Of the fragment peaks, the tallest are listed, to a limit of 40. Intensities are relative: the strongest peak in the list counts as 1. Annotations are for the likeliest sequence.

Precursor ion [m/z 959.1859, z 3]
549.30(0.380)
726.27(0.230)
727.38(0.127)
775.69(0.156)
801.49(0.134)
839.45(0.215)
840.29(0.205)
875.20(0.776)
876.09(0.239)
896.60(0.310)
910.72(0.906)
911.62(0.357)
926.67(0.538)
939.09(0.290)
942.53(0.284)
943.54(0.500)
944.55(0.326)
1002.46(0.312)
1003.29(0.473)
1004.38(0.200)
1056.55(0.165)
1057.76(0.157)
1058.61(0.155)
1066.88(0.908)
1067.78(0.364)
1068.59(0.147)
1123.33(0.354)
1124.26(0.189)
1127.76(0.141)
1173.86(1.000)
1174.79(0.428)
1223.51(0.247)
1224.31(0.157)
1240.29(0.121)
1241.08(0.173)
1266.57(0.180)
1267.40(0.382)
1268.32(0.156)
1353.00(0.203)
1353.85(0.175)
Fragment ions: 896.60 y8; 775.69 y15(2+); 839.45 y16(2+); 875.20 y17(2+); 910.72 y18(2+); 1002.46 y20(2+); 1123.33 y22(2+); 1173.86 y23(2+); 1223.51 y24(2+); 1353.00 y27(2+); 943.54 b9; 1056.55 b10; 1127.76 b11; 1066.88 y21(2+) or y10; 944.55 b9 iso1
Likeliest peptide: [Carbamyl]-QTASVTLQAIAAQNAAVQAVNAHSNILK, 35% or none of these, 65%

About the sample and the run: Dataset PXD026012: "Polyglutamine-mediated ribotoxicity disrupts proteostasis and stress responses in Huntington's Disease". Species in the dataset: Homo sapiens and Mus musculus. Sample conditions: method: CID, ion trap MS/MS peak list (MaxQuant). The digesting enzyme was trypsin. Fragment tolerance: 0.5 m/z.